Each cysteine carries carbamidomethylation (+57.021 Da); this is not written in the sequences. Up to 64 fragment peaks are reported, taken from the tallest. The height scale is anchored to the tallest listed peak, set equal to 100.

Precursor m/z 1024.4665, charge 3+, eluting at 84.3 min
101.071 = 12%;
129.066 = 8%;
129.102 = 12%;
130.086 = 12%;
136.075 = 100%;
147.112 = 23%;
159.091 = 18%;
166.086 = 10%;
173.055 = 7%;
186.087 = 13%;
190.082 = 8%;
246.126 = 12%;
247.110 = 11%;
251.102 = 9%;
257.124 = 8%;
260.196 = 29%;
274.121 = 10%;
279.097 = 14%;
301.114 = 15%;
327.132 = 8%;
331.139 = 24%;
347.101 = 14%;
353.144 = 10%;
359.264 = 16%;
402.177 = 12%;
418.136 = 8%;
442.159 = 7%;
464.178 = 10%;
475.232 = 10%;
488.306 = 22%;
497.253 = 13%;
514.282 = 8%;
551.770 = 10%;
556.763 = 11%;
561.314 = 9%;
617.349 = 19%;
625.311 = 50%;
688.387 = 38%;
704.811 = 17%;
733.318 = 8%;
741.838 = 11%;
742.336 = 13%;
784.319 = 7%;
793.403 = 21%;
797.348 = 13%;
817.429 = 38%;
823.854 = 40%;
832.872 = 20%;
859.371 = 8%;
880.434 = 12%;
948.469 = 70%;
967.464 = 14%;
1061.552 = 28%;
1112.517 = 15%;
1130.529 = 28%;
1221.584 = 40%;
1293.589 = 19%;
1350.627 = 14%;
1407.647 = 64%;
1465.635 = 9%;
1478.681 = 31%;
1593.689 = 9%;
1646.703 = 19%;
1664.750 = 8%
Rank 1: VM[Oxidation]IHQPASSYYDGQAGECIMEAEEVLK (0.99)
Modified residues: oxidation on M2 | Calculated monoisotopic mass: 3070.3722 Da | Share of listed intensity explained: 83% | Protein match: ATP-dependent Clp protease proteolytic subunit (clpP, P12208) | Species: Marchantia polymorpha | Order not shown by the fragments: V1-M2, I3-H4, P6-A7
Labelled peaks:
| m/z | ion |
|---|---|
| 147.112 | y1 |
| 260.196 | y2 |
| 359.264 | y3 |
| 488.306 | y4 |
| 617.349 | y5 |
| 688.387 | y6 |
| 817.429 | y7 |
| 948.469 | y8 |
| 1061.552 | y9 |
| 1221.584 | y10 |
| 1350.627 | y11 |
| 1407.647 | y12 |
| 1478.681 | y13 |
| 247.110 | b2 |
| 497.253 | b4 |
| 625.311 | b5 |
| 793.403 | b7 |
| 880.434 | b8 |
| 967.464 | b9 |
| 1130.529 | b10 |
| 1293.589 | b11 |
| 704.811 | b12²⁺ |
| 1465.635 | b13 |
| 733.318 | b13²⁺ |
| 1593.689 | b14 |
| 797.348 | b14²⁺ |
| 832.872 | b15²⁺ |
| 129.102 | y1-H2O |
| 130.086 | y1-NH3 |
| 561.314 | b5-CH4SO |
| 475.232 | b9-H2O²⁺ |
| 1112.517 | b10-H2O |
| 556.763 | b10-H2O²⁺ |
| 129.066 | AG internal |
| 173.055 | DG internal |
| 186.087 | GQ internal |
| 246.126 | CI-CO internal |
| 251.102 | SY internal |
| 257.124 | GQA internal |
| 274.121 | CI internal |
| 279.097 | YD internal |
| 301.114 | DGQ internal |
| 327.132 | YY internal |
| 347.101 | GEC internal |
| 418.136 | AGEC internal |
| 442.159 | YYD internal |
| 464.178 | YDGQ internal |
| 101.071 | Q immonium |
| 136.075 | Y immonium |

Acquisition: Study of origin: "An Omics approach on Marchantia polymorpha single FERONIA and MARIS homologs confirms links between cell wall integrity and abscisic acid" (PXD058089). Taxon: Marchantia polymorpha. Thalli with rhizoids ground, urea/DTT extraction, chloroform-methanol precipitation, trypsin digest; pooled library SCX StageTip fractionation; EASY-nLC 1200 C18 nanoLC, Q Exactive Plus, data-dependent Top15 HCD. The sample: run type: fraction series; material: thallus with rhizoids; pooled conditions: Tak-1, Tak-2, Mpfer-1, Mpmri-1; extract: strong cation exchange fractionation; fraction: SCX fraction 7. The protease used was trypsin. MS2 spectra: HCD, acquired on Q Exactive Plus.